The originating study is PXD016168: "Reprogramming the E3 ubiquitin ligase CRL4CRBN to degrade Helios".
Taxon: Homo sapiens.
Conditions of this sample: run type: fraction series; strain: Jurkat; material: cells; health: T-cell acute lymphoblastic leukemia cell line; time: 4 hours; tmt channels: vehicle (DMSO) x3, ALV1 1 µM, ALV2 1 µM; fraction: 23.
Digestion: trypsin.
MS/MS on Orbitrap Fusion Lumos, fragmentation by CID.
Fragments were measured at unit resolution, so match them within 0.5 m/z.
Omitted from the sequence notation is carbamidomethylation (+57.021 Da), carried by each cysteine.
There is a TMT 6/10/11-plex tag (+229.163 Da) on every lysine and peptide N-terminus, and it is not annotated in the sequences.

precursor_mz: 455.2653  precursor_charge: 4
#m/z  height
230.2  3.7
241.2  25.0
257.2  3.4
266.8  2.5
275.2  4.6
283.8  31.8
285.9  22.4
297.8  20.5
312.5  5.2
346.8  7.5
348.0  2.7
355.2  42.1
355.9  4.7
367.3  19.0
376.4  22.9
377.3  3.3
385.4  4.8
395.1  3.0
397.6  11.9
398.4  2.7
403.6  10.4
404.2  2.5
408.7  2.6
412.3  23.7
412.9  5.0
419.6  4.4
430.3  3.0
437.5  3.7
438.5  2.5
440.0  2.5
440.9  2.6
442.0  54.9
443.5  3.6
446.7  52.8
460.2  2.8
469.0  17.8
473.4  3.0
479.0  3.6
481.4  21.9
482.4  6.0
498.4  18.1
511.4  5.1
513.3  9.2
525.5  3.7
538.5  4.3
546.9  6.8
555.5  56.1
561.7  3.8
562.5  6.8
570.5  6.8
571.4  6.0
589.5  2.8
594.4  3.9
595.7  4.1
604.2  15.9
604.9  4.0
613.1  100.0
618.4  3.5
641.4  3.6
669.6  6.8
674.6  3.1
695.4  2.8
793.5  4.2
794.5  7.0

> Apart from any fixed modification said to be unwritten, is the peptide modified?
No, none.

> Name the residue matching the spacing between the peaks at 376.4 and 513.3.
The residue matching the gap of 136.9 is histidine (H), residue mass 137.1.

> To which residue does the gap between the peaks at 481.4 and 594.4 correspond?
A difference of 113.0 is observed; it matches leucine or isoleucine (L/I), residue mass 113.1.

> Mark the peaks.
241.2 is b(2)(2+), 297.8 is b(3)(2+), 355.2 is b(4)(2+), 367.3 is b(1), 376.4 is y(1), 377.3 is y(1) M+1, 412.3 is b(5)(2+), 442.0 is y(5)(2+), 446.7 is y(9)(3+), 469.0 is b(6)(2+), 481.4 is b(2), 482.4 is b(2) M+1, 498.4 is y(6)(2+), 513.3 is y(2), 555.5 is y(7)(2+), 594.4 is b(3), 613.1 is y(8)(2+), 641.4 is y(3)

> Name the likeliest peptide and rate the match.
HNLDNLLQQHK
Probability: 0.99
Could also be: none found

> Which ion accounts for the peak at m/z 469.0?
That peak, m/z 469.0, is b(6)(2+): the first 6 residues (HNLDNL), charge 2+.

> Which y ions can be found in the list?
y1, y2, y3, y5, y6, y7, y8 and y9.

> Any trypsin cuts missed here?
Zero missed sites.

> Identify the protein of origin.
Nuclear receptor corepressor 1 (NCOR1, O75376), residues 673 to 683.